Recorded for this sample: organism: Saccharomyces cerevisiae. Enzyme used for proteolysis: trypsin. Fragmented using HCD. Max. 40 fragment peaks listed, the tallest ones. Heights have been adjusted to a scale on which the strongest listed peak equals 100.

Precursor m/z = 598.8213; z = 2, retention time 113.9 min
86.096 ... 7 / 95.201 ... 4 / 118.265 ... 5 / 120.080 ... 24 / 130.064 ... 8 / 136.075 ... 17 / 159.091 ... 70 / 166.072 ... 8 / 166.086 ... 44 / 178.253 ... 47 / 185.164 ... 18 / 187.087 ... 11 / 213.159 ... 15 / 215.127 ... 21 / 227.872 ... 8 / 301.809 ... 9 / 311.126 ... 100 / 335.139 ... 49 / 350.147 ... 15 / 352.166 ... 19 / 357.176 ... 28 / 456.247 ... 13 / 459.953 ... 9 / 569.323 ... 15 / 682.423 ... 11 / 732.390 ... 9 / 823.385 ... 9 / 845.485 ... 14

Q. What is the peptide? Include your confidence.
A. VLLDQIYWF
ID confidence: 99%
Close rivals: none

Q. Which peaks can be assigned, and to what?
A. 86.10 -> imm L/I, 120.08 -> imm F, 136.08 -> imm Y, 159.09 -> imm W, 166.09 -> y1, 185.16 -> a2, 213.16 -> b2, 350.15 -> int(YW), 352.17 -> y2, 357.18 -> int(LDQ), 569.32 -> b5, 682.42 -> b6, 845.49 -> b7

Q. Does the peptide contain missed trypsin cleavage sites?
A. The peptide contains none.